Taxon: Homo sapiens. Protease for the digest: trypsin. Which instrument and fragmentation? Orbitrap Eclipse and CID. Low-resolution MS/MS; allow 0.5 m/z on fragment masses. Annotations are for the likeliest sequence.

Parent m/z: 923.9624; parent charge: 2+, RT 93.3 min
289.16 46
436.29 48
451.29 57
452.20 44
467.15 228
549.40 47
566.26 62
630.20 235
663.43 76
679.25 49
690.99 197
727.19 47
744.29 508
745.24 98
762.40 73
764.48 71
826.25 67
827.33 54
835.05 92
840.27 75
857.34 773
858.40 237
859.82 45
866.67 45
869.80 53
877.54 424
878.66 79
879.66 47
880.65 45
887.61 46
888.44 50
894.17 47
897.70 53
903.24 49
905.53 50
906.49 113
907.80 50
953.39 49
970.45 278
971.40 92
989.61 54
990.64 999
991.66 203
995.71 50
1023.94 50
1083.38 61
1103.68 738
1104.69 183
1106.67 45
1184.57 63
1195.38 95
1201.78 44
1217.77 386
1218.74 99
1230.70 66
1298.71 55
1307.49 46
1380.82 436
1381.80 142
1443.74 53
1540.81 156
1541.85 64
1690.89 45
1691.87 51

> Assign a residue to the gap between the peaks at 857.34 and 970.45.
Gap of 113.11 observed, consistent with residue mass 113.08 for leucine or isoleucine (L/I).

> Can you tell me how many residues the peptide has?
The peptide has 12 residues.

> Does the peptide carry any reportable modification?
Yes, the peptide has a TMTpro tag on the N-terminus, carbamidomethylation on C10 and carbamidomethylation on C12.

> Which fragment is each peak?
990.64: b(6), 857.34: y(6), 1103.68: b(7), 744.29: y(5), 1380.82: b(9), 877.54: b(5), 1217.77: b(8), 970.45: y(7), 858.40: y(6) M+1, 630.20: y(4), 467.15: y(3), 991.66: b(6) M+1, 1104.69: b(7) M+1, 1540.81: b(10), 1381.80: b(9) M+1, 1218.74: b(8) M+1, 745.24: y(5) M+1, 971.40: y(7) M+1, 878.66: b(5) M+1, 663.43: b(3), 840.27: y(6)-17, 764.48: b(4), 1541.85: b(10) M+1, 1184.57: y(9), 1083.38: y(8), 1298.71: y(10), 953.39: y(7)-17, 436.29: b(1), 727.19: y(5)-17, 549.40: b(2), 289.16: y(2)-18

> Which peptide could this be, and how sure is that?
(+304.21)-MINTLILNYC(+57.02)QC(+57.02)
Probability correct: 99%

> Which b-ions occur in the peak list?
b1, b2, b3, b4, b5, b6, b7, b8, b9 and b10.

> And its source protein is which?
Aryl-hydrocarbon-interacting protein-like 1 (AIPL1, Q9NZN9), residues 228 to 239.

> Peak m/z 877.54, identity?
m/z 877.54 is identified as b(5), representing the first 5 residues (MINTL), charge 1+.